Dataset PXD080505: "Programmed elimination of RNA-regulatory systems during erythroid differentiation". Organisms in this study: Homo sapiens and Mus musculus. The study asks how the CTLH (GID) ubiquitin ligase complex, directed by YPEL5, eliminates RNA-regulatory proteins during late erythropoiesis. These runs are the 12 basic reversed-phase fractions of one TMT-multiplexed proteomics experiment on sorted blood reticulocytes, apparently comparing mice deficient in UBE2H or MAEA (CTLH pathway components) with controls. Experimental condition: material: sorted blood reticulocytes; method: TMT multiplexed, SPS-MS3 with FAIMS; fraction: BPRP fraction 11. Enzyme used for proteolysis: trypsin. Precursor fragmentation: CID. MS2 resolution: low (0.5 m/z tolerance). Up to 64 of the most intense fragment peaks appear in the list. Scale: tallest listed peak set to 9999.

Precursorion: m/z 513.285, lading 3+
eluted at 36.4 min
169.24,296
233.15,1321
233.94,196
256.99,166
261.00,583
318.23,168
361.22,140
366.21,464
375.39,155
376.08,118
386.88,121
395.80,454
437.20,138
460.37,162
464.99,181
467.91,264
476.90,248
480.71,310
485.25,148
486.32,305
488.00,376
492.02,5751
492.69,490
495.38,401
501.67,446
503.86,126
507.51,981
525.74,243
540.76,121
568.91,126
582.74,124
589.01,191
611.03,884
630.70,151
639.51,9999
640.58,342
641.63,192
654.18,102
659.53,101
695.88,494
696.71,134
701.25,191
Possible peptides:
1. M[+15.9949]IGGLFIYNHK[+229.1629] | 99%
Mods: oxidation on M1 and a TMT 6/10/11-plex tag on K11
Molecular formula: C69[13C]4H113N16[15N]O17S
Calculated monoisotopic mass: 1536.8326 Da
Bonds covered: 5 of 10
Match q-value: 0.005
Residues whose order the peaks leave open: G4-L5, F6-I7, Y8-K11
Peak labels: [(395.80, "y4++"), (525.74, "y6++"), (611.03, "y8++"), (639.51, "y9++"), (695.88, "y10++"), (261.00, "b2"), (495.38, "y2-H2O"), (233.15, "a2"), (507.51, "prec-H2O+++")]